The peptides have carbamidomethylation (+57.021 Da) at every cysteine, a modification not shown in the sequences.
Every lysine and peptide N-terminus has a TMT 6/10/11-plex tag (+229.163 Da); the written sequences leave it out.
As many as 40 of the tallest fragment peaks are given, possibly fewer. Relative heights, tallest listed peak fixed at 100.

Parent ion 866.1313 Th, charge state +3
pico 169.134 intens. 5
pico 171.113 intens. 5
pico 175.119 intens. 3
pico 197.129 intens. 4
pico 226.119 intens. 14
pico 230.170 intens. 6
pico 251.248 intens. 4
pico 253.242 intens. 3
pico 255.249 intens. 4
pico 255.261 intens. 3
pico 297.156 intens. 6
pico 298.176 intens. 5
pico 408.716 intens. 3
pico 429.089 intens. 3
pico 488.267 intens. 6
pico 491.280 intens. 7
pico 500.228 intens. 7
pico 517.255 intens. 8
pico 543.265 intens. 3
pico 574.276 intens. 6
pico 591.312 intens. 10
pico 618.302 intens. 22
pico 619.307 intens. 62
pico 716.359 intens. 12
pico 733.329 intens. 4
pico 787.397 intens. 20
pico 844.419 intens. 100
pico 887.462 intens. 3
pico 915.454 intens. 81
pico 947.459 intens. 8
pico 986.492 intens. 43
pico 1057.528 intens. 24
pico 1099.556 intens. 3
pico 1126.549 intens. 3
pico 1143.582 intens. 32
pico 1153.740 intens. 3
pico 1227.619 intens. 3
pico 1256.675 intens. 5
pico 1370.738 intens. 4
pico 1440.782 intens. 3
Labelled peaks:
- b7, 844.419
- b8, 915.454
- b4, 619.307
- b9, 986.492
- y10, 1143.582
- b10, 1057.528
- y5, 618.302
- b6, 787.397
- int PAG, 226.119
- b5, 716.359
- a4, 591.312
- y8, 947.459
- y4, 517.255
- y4-NH3, 500.228
- b3, 488.267
- intact tag, 230.170
- int PAGA, 297.156
- int PVT, 298.176
- int PV-CO, 169.134
- y11, 1256.675
- int AV, 171.113
- int PV, 197.129
- y6, 733.329
- y10-NH3, 1126.549
- y1, 175.119
- y13, 1440.782
- a8, 887.462
Likeliest peptide: NSGMPAGAAAVAILPVTLDTPMNR, 0.99
Modifications: only the fixed ones; Precursor mass error: +0.2 ppm; Explained intensity: 91%; Bond coverage: 16 of 23; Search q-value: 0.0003; Stretches of unproven order: N1-G3, A12-I13, P15-V16, T17-L18, P21-N23

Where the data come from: The sample analysed here came from Cyprinodon variegatus. Recorded for this sample: run type: fraction series; material: liver; sex: male; TMT mix: 5 ethinyl estradiol 100 ng/L pools and 5 solvent control (DMSO) pools; time: 7 days exposure. Protease: trypsin. Acquisition instrument: LTQ Orbitrap Elite.